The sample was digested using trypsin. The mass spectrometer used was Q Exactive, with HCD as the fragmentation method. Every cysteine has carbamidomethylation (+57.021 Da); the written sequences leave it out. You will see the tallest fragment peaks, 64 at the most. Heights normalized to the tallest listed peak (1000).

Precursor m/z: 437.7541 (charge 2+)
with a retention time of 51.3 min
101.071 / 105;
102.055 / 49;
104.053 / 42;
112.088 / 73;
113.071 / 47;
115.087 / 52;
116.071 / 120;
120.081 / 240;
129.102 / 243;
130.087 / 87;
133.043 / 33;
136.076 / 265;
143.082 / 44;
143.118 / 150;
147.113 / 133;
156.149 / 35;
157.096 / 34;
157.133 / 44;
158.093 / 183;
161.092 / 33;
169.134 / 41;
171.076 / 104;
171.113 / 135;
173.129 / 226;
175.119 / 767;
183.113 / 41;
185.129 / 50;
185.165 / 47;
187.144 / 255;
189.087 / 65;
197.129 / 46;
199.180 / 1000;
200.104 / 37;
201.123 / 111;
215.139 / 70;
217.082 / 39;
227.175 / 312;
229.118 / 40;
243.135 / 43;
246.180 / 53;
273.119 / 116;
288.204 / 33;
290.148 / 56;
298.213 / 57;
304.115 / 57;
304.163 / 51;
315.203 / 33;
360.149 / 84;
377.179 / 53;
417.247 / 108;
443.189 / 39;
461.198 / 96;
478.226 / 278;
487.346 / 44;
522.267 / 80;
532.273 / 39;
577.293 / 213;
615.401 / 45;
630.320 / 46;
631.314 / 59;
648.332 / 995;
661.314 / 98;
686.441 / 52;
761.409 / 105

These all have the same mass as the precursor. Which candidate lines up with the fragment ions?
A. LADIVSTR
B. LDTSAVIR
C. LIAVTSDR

LIAVTSDR, choice C. Matched b and y ions by option: 3 for A, 4 for B and 9 for C.

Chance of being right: 99%
Peak labels:
* 112.088 = imm(R-NH3)
* 143.118 = AV-CO internal
* 157.133 = IA-CO internal
* 158.093 = y1-NH3
* 161.092 = TS-CO internal
* 171.076 = TS-H2O internal
* 171.113 = AV internal
* 173.129 = VT-CO internal
* 175.119 = y1
* 183.113 = VT-H2O internal
* 185.129 = IA internal
* 189.087 = TS internal
* 199.180 = a2
* 201.123 = VT internal
* 227.175 = b2
* 273.119 = y2-NH3
* 290.148 = y2
* 298.213 = b3
* 304.115 = TSD internal
* 360.149 = y3-NH3
* 377.179 = y3
* 461.198 = y4-NH3
* 478.226 = y4
* 577.293 = y5
* 630.320 = y6-H2O
* 648.332 = y6
* 761.409 = y7